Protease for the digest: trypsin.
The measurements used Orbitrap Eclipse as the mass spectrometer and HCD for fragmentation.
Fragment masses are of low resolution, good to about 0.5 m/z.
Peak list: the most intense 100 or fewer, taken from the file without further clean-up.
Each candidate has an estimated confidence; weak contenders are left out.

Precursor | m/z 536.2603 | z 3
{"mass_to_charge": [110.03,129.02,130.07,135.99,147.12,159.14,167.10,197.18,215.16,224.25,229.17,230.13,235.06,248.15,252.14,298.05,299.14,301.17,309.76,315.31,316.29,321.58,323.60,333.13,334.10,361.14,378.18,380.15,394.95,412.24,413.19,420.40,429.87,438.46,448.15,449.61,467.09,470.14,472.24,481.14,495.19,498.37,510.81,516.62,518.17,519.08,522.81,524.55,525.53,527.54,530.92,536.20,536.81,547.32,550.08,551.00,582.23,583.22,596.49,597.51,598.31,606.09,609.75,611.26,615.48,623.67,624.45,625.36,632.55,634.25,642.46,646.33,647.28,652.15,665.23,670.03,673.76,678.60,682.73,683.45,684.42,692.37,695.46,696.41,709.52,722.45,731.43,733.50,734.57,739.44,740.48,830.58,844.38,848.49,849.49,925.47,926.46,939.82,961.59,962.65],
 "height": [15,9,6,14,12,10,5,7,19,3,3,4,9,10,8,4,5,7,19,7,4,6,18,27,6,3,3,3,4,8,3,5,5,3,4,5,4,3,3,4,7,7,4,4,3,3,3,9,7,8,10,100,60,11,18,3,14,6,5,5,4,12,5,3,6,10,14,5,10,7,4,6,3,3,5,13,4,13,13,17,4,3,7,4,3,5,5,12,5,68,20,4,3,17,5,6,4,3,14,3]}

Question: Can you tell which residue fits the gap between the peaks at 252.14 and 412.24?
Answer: That is a gap of 160.10, so it matches cysteine (C) with carbamidomethylation (residue mass 160.03).

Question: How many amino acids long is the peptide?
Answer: 14 residues long.

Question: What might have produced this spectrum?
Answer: NHC(cam)PHLDSVGEITK (prob. 0.99)

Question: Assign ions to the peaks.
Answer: 147.12 y1 | 248.15 y2 | 547.32 y5 | 733.50 y7 | 848.49 y8 | 961.59 y9 | 550.08 y10²⁺ | 678.60 y12²⁺ | 252.14 b2 | 412.24 b3 | 530.92 b9²⁺ | 224.25 a2 | 323.60 b5²⁺ or y6²⁺ | 110.03 imm(H) | 413.19 b3 isotope | 734.57 y7 isotope | 849.49 y8 isotope | 962.65 y9 isotope

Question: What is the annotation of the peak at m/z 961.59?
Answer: Peak m/z 961.59 -> y9: the last 9 residues (LDSVGEITK), charge 1+.